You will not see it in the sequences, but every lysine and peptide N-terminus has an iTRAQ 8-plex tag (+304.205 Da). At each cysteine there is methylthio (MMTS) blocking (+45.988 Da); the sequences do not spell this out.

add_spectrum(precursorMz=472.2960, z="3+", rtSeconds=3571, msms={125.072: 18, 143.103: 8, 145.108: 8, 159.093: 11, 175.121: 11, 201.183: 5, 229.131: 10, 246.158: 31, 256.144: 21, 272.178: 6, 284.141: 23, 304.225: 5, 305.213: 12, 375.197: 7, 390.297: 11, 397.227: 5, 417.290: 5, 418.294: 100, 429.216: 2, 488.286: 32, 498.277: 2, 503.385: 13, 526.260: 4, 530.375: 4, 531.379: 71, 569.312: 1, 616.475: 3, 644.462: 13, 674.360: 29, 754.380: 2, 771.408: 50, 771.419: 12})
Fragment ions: 175.12 y1 +R, 246.16 y2 +A, 375.20 y3 +E, 488.29 y4 +L, 674.36 y5 +W, 771.42 y6 +P, 418.29 b1 +L, 531.38 b2 +L, 644.46 b3 +L, 229.13 y2-NH3, 754.38 y6-NH3, 390.30 a1, 503.39 a2, 616.48 a3, 256.14 internal-PW-CO, 284.14 internal-PW, 159.09 immonium W, 305.21 intact tag
Top hit: LLLPWLEAR
Assignment confidence: confident, 99%
Mods: only the fixed ones
Elemental formula: C61[13C]7H111N16[15N]O15
Mass error: +0.8 ppm
Organism: Homo sapiens
Measured neutral mass: 1413.866 Da

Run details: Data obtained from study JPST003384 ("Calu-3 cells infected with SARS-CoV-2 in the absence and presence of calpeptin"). The sample originates from Homo sapiens. Sample conditions: strain: Calu-3; material: cells. enzyme=trypsin. Instrument used: TripleTOF 5600.